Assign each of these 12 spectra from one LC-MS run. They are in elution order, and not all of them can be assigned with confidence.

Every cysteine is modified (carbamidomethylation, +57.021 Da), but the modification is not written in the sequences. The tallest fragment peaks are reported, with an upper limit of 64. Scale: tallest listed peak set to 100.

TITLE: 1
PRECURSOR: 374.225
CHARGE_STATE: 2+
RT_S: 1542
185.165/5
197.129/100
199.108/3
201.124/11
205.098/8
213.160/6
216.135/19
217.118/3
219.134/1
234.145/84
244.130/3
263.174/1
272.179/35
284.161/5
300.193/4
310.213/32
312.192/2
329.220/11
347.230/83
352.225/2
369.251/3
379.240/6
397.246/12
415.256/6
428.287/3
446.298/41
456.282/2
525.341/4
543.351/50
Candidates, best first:
* GFPVLSK [almost certain]
Fragment assignments: 185.165 (internal-VL-CO), 197.129 (internal-PV), 201.124 (internal-LS), 205.098 (b2), 213.160 (internal-VL), 216.135 (y2-H2O), 217.118 (y2-NH3), 234.145 (y2), 263.174 (y5-H2O++), 272.179 (y5++), 300.193 (internal-VLS), 310.213 (internal-PVL), 329.220 (y3-H2O), 347.230 (y3), 397.246 (internal-PVLS), 428.287 (y4-H2O), 446.298 (y4), 525.341 (y5-H2O), 543.351 (y5)

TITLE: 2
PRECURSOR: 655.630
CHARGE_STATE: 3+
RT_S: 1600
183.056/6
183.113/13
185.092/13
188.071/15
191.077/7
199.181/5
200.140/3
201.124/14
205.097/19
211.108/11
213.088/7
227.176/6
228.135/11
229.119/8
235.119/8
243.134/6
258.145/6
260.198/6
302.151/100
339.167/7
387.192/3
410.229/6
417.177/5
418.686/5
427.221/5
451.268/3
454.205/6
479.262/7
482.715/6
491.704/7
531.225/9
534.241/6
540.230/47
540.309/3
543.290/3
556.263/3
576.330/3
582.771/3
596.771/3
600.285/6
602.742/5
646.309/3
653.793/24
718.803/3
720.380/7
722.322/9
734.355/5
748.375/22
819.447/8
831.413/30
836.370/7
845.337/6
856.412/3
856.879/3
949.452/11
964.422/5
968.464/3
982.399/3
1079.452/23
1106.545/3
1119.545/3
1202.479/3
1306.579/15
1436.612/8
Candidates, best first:
* LNPHRESDGGAGDLEDPW [highly likely]
Fragment assignments: 200.140 (a2), 205.097 (y1), 211.108 (b2-NH3), 228.135 (b2), 302.151 (y2), 417.177 (y3), 653.793 (b13++), 722.322 (internal-PHRESD), 949.452 (b8), 1306.579 (b13)

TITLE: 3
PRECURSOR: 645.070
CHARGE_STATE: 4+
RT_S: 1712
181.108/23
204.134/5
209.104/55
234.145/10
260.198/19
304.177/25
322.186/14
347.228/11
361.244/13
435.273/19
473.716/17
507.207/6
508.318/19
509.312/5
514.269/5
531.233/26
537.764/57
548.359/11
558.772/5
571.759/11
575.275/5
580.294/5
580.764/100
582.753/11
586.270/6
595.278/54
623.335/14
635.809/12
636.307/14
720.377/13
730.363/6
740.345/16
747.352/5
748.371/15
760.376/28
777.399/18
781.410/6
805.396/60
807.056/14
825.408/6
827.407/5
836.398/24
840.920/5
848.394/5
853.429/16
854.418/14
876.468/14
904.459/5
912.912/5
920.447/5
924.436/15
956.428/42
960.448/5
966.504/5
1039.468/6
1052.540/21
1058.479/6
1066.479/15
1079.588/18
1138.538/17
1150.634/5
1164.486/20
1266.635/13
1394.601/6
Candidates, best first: unassigned

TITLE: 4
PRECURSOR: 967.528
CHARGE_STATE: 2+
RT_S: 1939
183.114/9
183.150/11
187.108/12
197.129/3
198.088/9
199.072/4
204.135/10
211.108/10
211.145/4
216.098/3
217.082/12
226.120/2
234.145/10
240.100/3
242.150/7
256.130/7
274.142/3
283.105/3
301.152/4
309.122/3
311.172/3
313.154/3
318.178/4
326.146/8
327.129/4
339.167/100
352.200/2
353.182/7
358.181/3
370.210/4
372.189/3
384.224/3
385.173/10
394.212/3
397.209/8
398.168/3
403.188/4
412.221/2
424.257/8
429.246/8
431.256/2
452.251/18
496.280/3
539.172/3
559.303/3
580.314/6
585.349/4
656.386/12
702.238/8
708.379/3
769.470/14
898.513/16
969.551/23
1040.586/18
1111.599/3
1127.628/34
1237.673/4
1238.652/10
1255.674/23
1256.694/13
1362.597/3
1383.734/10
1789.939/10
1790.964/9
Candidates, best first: unassigned

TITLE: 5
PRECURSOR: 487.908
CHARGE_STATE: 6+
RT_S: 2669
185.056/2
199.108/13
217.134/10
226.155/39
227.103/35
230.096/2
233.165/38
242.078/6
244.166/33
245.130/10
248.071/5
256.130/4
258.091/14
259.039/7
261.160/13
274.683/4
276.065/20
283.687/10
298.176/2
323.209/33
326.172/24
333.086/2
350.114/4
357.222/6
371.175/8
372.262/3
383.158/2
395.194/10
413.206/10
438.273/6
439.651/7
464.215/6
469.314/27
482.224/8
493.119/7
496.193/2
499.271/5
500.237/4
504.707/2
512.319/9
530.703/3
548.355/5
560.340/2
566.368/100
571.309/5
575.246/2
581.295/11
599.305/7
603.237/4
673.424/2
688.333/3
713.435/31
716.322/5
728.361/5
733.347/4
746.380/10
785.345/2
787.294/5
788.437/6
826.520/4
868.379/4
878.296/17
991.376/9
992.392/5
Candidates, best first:
* DCGCKPCICTVPEVSSVFIFPPKPK [highly likely]
Fragment assignments: 199.108 (internal-PE-CO), 217.134 (internal-FP-CO), 226.155 (y2-H2O), 227.103 (internal-PE), 230.096 (internal-PC-CO), 233.165 (internal-FI-CO), 244.166 (y2), 245.130 (internal-FP), 248.071 (a2), 258.091 (internal-PC), 261.160 (internal-FI), 276.065 (b2), 283.687 (y5++), 298.176 (internal-TVP), 323.209 (internal-PPK), 326.172 (internal-VPE), 333.086 (b3), 357.222 (y6++), 371.175 (internal-PCI), 372.262 (y3), 413.206 (internal-PEVS), 439.651 (b7++), 469.314 (y4), 493.119 (b4), 496.193 (b8++), 499.271 (internal-KPCI), 500.237 (internal-PEVSS), 566.368 (y5), 599.305 (internal-PEVSSV), 713.435 (y6), 826.520 (y7), 878.296 (b7), 991.376 (b8)

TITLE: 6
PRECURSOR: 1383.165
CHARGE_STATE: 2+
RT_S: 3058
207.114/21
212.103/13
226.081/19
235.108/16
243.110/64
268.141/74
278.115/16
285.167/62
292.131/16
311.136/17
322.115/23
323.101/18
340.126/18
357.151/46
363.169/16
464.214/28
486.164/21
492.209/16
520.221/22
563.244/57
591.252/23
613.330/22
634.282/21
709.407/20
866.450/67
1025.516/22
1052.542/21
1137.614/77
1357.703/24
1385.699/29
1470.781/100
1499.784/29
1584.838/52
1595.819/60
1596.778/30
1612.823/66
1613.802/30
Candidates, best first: unknown

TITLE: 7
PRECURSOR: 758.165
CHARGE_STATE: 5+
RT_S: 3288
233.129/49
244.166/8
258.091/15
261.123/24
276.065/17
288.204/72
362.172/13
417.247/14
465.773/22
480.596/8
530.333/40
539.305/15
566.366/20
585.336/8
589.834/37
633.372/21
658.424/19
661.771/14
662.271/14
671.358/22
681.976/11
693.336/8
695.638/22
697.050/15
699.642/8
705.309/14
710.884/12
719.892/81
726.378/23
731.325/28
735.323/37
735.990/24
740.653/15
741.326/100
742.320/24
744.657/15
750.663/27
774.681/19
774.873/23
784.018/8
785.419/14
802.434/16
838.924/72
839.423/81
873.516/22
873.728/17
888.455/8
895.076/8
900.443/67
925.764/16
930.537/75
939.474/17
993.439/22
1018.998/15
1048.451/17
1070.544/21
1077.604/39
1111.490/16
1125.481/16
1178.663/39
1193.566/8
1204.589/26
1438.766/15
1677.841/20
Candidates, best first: no reliable match

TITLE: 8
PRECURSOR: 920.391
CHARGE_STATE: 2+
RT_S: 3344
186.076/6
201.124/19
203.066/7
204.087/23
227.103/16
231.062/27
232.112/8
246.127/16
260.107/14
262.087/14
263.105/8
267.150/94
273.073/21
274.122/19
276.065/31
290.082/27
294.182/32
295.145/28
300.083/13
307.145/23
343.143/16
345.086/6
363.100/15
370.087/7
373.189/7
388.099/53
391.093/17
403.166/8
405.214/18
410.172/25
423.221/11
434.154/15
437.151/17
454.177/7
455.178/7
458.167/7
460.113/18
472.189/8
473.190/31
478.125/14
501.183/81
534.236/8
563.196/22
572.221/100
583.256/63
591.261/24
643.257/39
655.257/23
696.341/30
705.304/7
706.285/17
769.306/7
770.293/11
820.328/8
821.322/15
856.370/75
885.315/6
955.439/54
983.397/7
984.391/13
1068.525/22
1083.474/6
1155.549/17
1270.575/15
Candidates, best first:
* FFDCDSLVCLCEFK [almost certain]
Fragment assignments: 267.150 (a2), 294.182 (y2), 295.145 (b2), 345.086 (internal-CDS-H2O), 363.100 (internal-CDS), 373.189 (internal-LVC), 391.093 (internal-DCD), 403.166 (internal-LCE), 405.214 (y3-H2O), 410.172 (b3), 423.221 (y3), 434.154 (internal-CLC), 437.151 (internal-CEF), 478.125 (internal-DCDS), 563.196 (internal-CLCE), 583.256 (y4), 696.341 (y5), 856.370 (y6), 955.439 (y7), 1068.525 (y8), 1155.549 (y9), 1270.575 (y10)

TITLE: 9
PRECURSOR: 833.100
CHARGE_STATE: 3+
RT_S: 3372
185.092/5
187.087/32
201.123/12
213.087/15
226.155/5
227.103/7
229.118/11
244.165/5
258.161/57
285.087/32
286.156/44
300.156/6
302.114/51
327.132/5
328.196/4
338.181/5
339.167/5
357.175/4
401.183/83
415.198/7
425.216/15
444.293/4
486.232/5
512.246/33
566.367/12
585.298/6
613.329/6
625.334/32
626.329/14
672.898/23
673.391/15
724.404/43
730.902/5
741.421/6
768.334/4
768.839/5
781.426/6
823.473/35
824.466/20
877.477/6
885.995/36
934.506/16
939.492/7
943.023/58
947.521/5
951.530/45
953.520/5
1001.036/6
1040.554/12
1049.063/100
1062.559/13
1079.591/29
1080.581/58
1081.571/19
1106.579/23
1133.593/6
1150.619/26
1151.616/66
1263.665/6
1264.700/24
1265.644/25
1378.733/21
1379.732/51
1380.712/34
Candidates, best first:
* VWDPDNPLTDRQIDQFLVVAR [highly likely]
Fragment assignments: 258.161 (a2), 286.156 (b2), 327.132 (internal-PDN), 328.196 (y3-NH3), 357.175 (internal-QID), 401.183 (b3), 444.293 (y4), 672.898 (y11++), 877.477 (y15-NH3++), 885.995 (y15++), 934.506 (y16-NH3++), 943.023 (y16++), 947.521 (y8), 1040.554 (y18-NH3++), 1049.063 (y18++), 1106.579 (y19++)

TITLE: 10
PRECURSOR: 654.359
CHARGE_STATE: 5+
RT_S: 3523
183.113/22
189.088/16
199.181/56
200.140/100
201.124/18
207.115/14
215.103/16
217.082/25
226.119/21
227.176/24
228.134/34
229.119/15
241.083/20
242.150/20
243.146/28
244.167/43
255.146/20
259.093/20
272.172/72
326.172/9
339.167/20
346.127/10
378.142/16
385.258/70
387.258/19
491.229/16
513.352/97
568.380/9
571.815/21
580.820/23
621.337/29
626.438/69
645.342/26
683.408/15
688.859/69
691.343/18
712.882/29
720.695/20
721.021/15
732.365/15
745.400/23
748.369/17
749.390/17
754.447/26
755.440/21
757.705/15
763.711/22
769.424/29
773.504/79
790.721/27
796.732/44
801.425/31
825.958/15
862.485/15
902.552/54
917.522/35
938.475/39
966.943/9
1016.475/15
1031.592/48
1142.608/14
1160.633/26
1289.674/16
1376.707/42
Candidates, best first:
* LLNKVDAYIQEHLLQISEEEEFLKLPR [almost certain]
Fragment assignments: 183.113 (internal-IS-H2O), 189.088 (internal-SE-CO), 199.181 (a2), 200.140 (internal-LN-CO), 201.124 (internal-IS), 215.103 (internal-VD), 217.082 (internal-SE), 227.176 (b2), 228.134 (internal-LN), 241.083 (internal-EE-H2O), 242.150 (internal-IQ), 243.146 (internal-NK), 255.146 (y2-NH3), 259.093 (internal-EE), 272.172 (y2), 346.127 (internal-SEE), 385.258 (y3), 387.258 (y6++), 513.352 (y4), 568.380 (b5), 571.815 (y9-H2O++), 580.820 (y9++), 626.438 (y5), 645.342 (y10++), 683.408 (b6), 688.859 (y11++), 712.882 (b12++), 745.400 (y12++), 754.447 (b7), 769.424 (b13++), 773.504 (y6), 902.552 (y7), 1031.592 (y8), 1160.633 (y9), 1289.674 (y10), 1376.707 (y11)

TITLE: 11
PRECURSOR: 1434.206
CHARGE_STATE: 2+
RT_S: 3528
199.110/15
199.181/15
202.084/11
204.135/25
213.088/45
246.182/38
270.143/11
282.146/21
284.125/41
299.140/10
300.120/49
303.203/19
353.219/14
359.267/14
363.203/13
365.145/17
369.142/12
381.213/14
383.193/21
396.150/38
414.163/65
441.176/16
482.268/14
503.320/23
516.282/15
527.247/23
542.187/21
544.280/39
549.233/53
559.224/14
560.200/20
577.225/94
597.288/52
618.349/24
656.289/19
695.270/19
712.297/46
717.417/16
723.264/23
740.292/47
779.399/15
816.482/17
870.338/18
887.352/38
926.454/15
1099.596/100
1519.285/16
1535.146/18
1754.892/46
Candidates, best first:
* IIPDSNYYFPTAEQEPGEVVDSLVGK [highly likely]
Fragment assignments: 199.181 (a2), 204.135 (y2), 270.143 (internal-PTA), 284.125 (internal-EPG), 300.120 (internal-PDS), 303.203 (y3), 365.145 (internal-SNY), 383.193 (internal-PGEV), 414.163 (internal-PDSN), 441.176 (internal-NYY), 503.320 (y5), 527.247 (internal-PTAEQ), 577.225 (internal-PDSNY), 597.288 (internal-PGEVVD), 618.349 (y6), 656.289 (internal-PTAEQE), 717.417 (y7), 740.292 (internal-PDSNYY), 816.482 (y8), 1099.596 (y11), 1754.892 (y17)

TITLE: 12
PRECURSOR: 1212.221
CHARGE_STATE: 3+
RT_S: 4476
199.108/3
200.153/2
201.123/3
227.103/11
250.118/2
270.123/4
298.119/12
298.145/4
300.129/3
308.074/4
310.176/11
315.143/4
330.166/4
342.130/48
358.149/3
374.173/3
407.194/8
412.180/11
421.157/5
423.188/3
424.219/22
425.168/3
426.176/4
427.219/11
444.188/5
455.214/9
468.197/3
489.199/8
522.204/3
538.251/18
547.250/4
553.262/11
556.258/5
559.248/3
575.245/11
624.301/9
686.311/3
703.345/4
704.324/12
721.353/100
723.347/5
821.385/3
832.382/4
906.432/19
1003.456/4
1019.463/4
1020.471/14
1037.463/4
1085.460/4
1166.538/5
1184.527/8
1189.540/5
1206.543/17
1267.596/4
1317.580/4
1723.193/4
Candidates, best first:
* VSLTCM(ox)ITDFFPEDITVEWQWNGQPAENYK [highly likely]
Fragment assignments: 199.108 (internal-PE-CO), 201.123 (internal-SL), 227.103 (internal-PE), 300.129 (internal-NGQ), 308.074 (internal-CM(ox)), 310.176 (y2), 315.143 (internal-WQ), 330.166 (internal-ITD), 342.130 (internal-PED), 358.149 (internal-WNG), 374.173 (internal-FPE), 407.194 (y3-NH3), 412.180 (internal-PAEN), 421.157 (internal-CM(ox)I), 424.219 (y3), 426.176 (internal-EWQ-H2O), 444.188 (internal-EWQ), 455.214 (internal-PEDI), 489.199 (internal-FPED), 522.204 (internal-LTCM(ox)), 553.262 (y4), 556.258 (internal-PEDIT), 575.245 (internal-PAENY), 624.301 (y5), 703.345 (y6-H2O), 704.324 (y6-NH3), 721.353 (y6), 821.385 (b7), 832.382 (y7-NH3), 906.432 (y8), 1003.456 (y9-NH3), 1019.463 (b9-H2O), 1020.471 (y9), 1037.463 (b9), 1166.538 (b10-H2O), 1184.527 (b10), 1189.540 (y10-NH3), 1206.543 (y10), 1267.596 (b11-CH4SO), 1317.580 (y11-NH3)

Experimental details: Sampled organism(s): Homo sapiens. The study asks which proteins interact with endogenous CDIN1, a protein mutated in congenital dyserythropoietic anaemia type I, in an erythroid cell line. It also characterises the CDIN1–Codanin-1 complex as an RNA nuclease. Affinity purification mass spectrometry used HUDEP-2 cells with endogenously 3xFLAG-tagged CDIN1, compared against untagged wild-type cells. Experimental condition: strain: HUDEP-2. Protease for the digest: trypsin. The spectra come from Q Exactive, and fragmentation was by HCD.